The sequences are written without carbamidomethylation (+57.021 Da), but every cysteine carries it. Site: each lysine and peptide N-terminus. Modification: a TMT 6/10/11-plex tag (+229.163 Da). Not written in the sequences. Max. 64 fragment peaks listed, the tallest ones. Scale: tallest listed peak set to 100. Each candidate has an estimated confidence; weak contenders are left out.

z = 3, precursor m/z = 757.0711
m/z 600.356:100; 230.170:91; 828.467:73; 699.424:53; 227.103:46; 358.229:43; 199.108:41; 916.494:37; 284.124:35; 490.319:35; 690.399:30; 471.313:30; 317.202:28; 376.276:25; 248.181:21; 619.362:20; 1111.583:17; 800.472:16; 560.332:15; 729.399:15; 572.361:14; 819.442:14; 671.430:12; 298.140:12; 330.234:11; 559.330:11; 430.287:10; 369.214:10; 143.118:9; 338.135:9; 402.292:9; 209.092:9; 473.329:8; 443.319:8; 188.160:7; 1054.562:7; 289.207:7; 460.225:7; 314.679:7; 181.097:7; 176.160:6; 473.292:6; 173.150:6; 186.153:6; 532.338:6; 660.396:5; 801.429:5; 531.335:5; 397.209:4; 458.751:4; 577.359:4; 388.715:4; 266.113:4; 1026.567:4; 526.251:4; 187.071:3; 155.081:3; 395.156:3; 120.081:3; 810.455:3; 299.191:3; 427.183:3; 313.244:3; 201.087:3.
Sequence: QLEVEPEGLEPEAENK
ID confidence: very strong
Backbone bonds with an ion: 13 of 15 | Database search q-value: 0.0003 | Source protein: Lon protease homolog, mitochondrial (Lonp1, Q924S5) | Residues: 207-222 | Organism: Rattus norvegicus | Precursor neutral mass: 2268.191 Da
Assignments:
376.28: y1
490.32: y2
619.36: y3
690.40: y4
819.44: y5
916.49: y6
458.75: y6++
358.23: b1
471.31: b2
600.36: b3
699.42: b4
828.47: b5
1054.56: b7
1111.58: b8
473.29: y2-NH3
801.43: y5-H2O
810.46: b5-H2O
330.23: a1
443.32: a2
572.36: a3
671.43: a4
800.47: a5
1026.57: a7
187.07: internal EG
199.11: internal EP-CO
201.09: internal EA
209.09: internal EP-H2O
227.10: internal EP
266.11: internal PEG-H2O
284.12: internal PEG
298.14: internal PEA
397.21: internal PEGL
427.18: internal EPEA
526.25: internal PEGLE
230.17: whole tag

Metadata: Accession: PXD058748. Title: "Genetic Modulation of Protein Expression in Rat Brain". Sample origin: Rattus norvegicus. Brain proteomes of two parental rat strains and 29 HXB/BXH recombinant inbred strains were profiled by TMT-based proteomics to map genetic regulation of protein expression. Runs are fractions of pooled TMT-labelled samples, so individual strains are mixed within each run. The sample: material: whole brain. The digest was prepared with trypsin. Acquired on Orbitrap Fusion with HCD.